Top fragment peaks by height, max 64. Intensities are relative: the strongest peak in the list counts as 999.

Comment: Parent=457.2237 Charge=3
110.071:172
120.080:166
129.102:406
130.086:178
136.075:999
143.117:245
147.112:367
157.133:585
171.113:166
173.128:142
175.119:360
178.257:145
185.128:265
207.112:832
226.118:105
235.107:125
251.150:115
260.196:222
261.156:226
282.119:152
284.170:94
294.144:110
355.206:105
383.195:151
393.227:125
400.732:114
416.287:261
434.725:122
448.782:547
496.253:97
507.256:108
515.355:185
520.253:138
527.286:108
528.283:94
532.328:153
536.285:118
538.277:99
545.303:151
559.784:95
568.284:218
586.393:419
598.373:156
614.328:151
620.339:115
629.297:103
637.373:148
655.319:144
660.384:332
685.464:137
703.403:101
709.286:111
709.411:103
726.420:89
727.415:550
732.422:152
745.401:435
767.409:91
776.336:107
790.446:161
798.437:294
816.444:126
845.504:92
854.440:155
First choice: AYSGHSFIM[Oxidation]VNK
Est. probability: 0.99
Could also be: none
PTMs: oxidation on M9
Calculated monoisotopic mass: 1368.6496 Da
Matched intensity: 36%
Bond coverage: 8 of 11
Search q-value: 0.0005
Observed mass: 1368.649 Da
Specificity: one end was not made by the enzyme
Explained peaks:
y(1) 147.112
y(2) 261.156
y(4) 507.256
y(5) 620.339
y(6) 767.409
y(7) 854.440
y(8)++ 496.253
y(10)++ 568.284
b(2) 235.107
y(1)-H2O 129.102
y(1)-NH3 130.086
y(7)-CH4SO 790.446
y(10)-CH4SO++ 536.285
a(2) 207.112
a(3) 294.144
SGH internal 282.119
H immonium 110.071
F immonium 120.080
Y immonium 136.075

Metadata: Yeast (Saccharomyces cerevisiae) strains expressing HA-tagged Tom40 or a Tom40-18 variant were compared with a pdr5-deletion strain carrying the empty p426-ADH vector, four replicates each. The design likely probes proteins associated with the mitochondrial outer membrane translocase Tom40. Experimental condition: organism: Saccharomyces cerevisiae. Digest: trypsin. Fragmentation type: HCD.